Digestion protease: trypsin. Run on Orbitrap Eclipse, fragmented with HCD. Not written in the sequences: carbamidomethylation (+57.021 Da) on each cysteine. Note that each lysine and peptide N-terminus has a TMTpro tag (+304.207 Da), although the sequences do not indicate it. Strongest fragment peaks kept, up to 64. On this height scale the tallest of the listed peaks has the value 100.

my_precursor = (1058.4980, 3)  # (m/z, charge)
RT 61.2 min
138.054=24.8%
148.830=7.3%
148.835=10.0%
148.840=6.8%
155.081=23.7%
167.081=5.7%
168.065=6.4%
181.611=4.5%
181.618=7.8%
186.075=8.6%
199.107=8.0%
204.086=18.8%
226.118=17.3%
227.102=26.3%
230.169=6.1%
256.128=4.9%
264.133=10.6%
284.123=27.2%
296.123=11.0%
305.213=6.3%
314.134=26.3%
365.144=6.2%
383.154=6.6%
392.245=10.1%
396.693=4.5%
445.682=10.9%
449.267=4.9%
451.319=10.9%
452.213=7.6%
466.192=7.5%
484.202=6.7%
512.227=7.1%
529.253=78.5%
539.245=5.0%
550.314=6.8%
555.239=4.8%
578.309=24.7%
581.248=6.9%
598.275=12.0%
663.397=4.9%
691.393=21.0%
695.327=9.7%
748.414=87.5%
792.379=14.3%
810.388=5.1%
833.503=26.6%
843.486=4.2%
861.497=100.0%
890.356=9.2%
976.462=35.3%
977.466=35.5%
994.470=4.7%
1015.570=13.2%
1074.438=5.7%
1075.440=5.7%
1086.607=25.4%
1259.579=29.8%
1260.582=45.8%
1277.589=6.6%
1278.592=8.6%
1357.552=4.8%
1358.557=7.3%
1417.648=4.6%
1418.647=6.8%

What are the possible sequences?
SGELGLPGAPESSTASAPGEPSPPS[+79.9663]PPCR
Conf.: high
Close rivals: none close

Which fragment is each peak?
- 155.081: int(PG)
- 199.107: int(PE-CO)
- 226.118: int(PGA)
- 227.102: int(PE)
- 256.128: int(SAP)
- 284.123: int(PGE)
- 296.123: int(PES-H2O)
- 305.213: cleaved tag
- 314.134: int(PES)
- 392.245: b1
- 396.693: y7-H3PO4(2+)
- 445.682: y7(2+)
- 449.267: b2
- 452.213: int(PGAPE)
- 512.227: y4-NH3
- 529.253: y4
- 539.245: int(PGAPES)
- 550.314: a3
- 578.309: b3
- 598.275: y5-H3PO4
- 663.397: a4
- 691.393: b4
- 695.327: y6-H3PO4
- 748.414: b5
- 792.379: y7-H3PO4
- 833.503: a6
- 843.486: b6-H2O
- 861.497: b6
- 890.356: y7
- 976.462: y9-H3PO4
- 977.466: y9-H3PO4+i
- 1015.570: b8
- 1074.438: y9
- 1075.440: y9+i
- 1086.607: b9
- 1259.579: y12-H3PO4
- 1260.582: y12-H3PO4+i
- 1357.552: y12
- 1358.557: y12+i
- 1417.648: y14-H3PO4
- 1418.647: y14-H3PO4+i

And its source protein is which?
DDB1- and CUL4-associated factor 10 (DCAF10, Q5QP82), residues 68 to 96.